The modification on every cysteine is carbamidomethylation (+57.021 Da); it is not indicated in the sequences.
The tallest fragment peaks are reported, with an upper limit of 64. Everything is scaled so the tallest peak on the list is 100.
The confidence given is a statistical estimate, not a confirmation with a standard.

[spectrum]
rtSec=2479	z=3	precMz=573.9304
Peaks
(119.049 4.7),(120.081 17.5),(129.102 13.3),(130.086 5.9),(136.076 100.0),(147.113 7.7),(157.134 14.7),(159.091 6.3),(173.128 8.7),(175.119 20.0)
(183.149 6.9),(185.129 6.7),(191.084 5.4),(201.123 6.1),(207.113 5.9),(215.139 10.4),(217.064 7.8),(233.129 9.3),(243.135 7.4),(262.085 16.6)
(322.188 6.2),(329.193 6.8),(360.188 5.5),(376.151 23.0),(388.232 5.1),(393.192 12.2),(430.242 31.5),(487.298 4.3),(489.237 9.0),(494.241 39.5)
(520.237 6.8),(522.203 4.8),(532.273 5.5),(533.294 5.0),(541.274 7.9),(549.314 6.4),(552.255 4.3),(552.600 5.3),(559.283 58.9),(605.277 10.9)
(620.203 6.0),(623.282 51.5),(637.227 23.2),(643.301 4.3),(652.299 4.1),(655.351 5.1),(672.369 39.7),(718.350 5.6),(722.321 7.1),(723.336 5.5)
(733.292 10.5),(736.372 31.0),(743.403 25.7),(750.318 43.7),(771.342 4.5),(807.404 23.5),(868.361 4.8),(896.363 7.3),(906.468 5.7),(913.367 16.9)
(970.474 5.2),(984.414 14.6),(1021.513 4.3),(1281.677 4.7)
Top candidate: M(+15.99)NPYDLYALETAM(+15.99)R
Estimated probability: 99%
Alternative assignments: none found
Formula: C74H114N18O25S2 | Theoretical neutral mass: 1718.7644 Da | Intensity explained: 79% | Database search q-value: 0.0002 | Species: Anaerostipes caccae | Precursor neutral mass: 1718.769 Da | Residues whose order the peaks leave open: M1-N2, P3-Y4, A12-M13
What each peak is: 136.076 = imm Y, 157.134 = internal-AL-CO, 175.119 = y1, 185.129 = internal-AL, 215.139 = internal-LE-CO, 243.135 = internal-LE, 262.085 = b2, 329.193 = y3-CH4SO, 376.151 = internal-PYD, 393.192 = y3, 430.242 = y4-CH4SO, 489.237 = internal-PYDL, 494.241 = y4, 522.203 = b4, 552.600 = p-CH4SO+++, 559.283 = y5-CH4SO, 605.277 = y5-H2O, 620.203 = b5-NH3, 623.282 = y5, 637.227 = b5, 652.299 = internal-PYDLY, 672.369 = y6-CH4SO, 718.350 = y6-H2O, 722.321 = a6, 723.336 = internal-PYDLYA, 733.292 = b6-NH3, 736.372 = y6, 743.403 = y7-CH4SO, 750.318 = b6, 807.404 = y7, 896.363 = b7-NH3, 906.468 = y8-CH4SO, 913.367 = b7, 970.474 = y8, 984.414 = b8

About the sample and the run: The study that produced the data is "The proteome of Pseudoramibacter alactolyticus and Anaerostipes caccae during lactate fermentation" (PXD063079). Species listed for the study: Anaerostipes caccae and Pseudoramibacter alactolyticus. Conditions of this sample: material: cells; time: mid-exponential phase. The digesting enzyme was trypsin. Instrument = Q Exactive; fragmentation = HCD.